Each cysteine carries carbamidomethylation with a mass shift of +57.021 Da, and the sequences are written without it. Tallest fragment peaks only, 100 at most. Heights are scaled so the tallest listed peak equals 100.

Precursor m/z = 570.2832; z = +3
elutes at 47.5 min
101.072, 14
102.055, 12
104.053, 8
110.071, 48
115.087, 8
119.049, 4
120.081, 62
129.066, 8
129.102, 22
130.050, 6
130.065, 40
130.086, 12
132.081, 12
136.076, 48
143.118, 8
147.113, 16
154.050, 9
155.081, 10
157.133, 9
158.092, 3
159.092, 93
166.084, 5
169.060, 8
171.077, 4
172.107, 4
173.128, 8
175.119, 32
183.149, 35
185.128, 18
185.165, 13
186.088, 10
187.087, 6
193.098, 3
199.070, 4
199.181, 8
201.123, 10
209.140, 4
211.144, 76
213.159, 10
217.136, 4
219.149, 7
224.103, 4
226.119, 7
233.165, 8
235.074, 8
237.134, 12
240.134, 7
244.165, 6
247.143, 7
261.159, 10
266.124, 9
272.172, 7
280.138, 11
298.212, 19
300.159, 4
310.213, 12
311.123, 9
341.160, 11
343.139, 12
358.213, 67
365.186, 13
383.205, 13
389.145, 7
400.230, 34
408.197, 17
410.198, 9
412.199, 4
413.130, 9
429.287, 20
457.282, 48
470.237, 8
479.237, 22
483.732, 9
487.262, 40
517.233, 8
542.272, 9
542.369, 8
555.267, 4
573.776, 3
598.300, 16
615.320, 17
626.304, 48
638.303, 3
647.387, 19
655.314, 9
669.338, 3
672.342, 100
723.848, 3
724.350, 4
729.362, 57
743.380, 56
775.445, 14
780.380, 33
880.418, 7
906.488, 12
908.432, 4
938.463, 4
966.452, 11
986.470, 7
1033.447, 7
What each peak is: 175.119 (y1 +R) | 400.230 (y4 +PGA) | 487.262 (y5 +S) | 615.320 (y6 +Q) | 672.342 (y7 +G) | 743.380 (y8 +A) | 986.470 (y10 +GW) | 542.272 (y11^2 +P) | 280.138 (b3 +AAH) | 408.197 (b4 +Q) | 479.237 (b5 +A) | 626.304 (b6 +F) | 780.380 (b8 +PG) | 966.452 (b9 +W) | 483.732 (b9^2) | 655.314 (b13^2) | 158.092 (y1-NH3) | 383.205 (y4-NH3) | 470.237 (y5-NH3) | 598.300 (y6-NH3) | 115.087 (a2) | 938.463 (a9) | 129.066 (int. AG) | 155.081 (int. PG) | 186.088 (int. GQ) | 226.119 (int. PGA) | 266.124 (int. HQ) | 341.160 (int. PGW) | 412.199 (int. PGWA) | 101.072 (imm. Q) | 110.071 (imm. H) | 120.081 (imm. F) | 159.092 (imm. W)
Candidate peptides:
1) AAHQAFPGWAGQSPGAR (0.99)
Molecular formula: C76H109N25O21; Backbone bonds with an ion: 12 of 16; From protein: Aldehyde dehydrogenase family 16 member A1 (ALDH16A1, Q8IZ83); Location: 572-588; Species: Homo sapiens; Order not shown by the fragments: A1-H3, P14-A16

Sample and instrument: The sample comes from Homo sapiens. Fragmentation by HCD.